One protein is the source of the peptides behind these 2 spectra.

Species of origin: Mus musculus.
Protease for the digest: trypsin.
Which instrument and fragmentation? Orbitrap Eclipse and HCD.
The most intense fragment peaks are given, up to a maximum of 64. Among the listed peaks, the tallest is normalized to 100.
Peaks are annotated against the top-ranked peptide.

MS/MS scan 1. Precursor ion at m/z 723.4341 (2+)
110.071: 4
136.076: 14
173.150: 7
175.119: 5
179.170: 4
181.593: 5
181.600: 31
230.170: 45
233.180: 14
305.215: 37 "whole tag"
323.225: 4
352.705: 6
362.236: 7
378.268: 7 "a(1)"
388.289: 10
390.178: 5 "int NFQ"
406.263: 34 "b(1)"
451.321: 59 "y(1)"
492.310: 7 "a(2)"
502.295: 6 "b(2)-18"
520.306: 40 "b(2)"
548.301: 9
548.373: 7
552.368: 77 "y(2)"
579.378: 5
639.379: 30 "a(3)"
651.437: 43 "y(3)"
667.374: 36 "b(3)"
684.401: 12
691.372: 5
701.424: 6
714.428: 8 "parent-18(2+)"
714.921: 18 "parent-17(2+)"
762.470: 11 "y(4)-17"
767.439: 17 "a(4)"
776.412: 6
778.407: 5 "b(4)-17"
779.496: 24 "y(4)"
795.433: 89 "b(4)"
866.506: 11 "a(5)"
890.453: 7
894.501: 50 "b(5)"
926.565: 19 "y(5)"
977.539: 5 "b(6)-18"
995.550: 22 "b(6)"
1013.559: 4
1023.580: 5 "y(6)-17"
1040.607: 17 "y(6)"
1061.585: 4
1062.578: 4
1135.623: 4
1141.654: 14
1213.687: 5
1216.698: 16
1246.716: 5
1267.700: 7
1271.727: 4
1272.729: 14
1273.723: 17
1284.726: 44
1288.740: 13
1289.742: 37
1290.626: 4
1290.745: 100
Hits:
1. (tmtpro)-TNFQVTK(tmtpro): 99%

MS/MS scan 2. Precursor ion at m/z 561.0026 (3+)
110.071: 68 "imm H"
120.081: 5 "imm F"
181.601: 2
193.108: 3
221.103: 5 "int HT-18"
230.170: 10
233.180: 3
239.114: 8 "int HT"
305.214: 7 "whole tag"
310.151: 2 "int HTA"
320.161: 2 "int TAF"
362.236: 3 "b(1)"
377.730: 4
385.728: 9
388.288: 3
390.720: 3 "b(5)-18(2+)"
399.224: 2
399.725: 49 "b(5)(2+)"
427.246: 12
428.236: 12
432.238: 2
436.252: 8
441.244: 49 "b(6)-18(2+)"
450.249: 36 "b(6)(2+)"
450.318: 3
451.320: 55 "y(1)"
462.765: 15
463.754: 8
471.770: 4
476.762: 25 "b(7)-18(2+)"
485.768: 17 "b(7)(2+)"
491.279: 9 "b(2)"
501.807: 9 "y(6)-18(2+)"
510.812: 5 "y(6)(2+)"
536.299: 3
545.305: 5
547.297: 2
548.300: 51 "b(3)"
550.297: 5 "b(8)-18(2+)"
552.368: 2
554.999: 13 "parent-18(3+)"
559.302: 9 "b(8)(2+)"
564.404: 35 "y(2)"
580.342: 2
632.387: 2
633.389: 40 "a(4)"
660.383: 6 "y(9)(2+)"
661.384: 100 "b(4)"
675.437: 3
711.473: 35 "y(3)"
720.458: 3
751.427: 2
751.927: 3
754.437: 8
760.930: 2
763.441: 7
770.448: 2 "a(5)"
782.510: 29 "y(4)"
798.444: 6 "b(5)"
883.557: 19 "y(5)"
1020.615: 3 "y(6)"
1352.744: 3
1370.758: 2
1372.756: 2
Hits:
1. (tmtpro)-GEGIHTAFLK(tmtpro): 99%

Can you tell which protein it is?
Carbamoyl-phosphate synthase [ammonia], mitochondrial (Cps1, Q8C196).

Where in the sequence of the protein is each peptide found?
GEGIHTAFLK (1339-1348), TNFQVTK (1465-1471).

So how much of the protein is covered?
They cover 1% of the protein, 17 of its 1500 residues.